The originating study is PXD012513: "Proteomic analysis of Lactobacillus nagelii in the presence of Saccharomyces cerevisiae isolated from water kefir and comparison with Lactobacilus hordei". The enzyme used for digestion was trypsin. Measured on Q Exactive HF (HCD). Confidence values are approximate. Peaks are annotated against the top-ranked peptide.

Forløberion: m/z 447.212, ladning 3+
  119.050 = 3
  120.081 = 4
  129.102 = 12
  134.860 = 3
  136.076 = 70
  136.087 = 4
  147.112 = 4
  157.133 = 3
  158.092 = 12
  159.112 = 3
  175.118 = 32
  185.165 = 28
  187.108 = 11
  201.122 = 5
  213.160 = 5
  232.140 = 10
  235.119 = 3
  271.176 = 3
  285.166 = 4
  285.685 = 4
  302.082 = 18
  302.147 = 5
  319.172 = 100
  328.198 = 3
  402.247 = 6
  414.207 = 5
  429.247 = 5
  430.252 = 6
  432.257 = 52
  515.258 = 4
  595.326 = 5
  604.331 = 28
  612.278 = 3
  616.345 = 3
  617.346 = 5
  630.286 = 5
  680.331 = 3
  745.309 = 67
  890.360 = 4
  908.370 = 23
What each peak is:
| m/z | ion |
|---|---|
| 175.118 | y1 +R |
| 232.140 | y2 +G |
| 319.172 | y3 +S |
| 432.257 | y4 +I |
| 595.326 | y5 +Y |
| 285.166 | b2 +RQ |
| 414.207 | b3 +E |
| 515.258 | b4 +T |
| 630.286 | b5 +D |
| 745.309 | b6 +D |
| 908.370 | b7 +Y |
| 158.092 | y1-17 |
| 302.147 | y3-17 |
| 612.278 | b5-18 |
| 890.360 | b7-18 |
| 201.122 | int. IS |
| 136.076 | imm. Y |
Putative IDs:
  RQETDDYISGR | high, 99%
Calculated monoisotopic mass: 1338.6164 Da; Intensity explained: 71%; Organism: Liquorilactobacillus hordei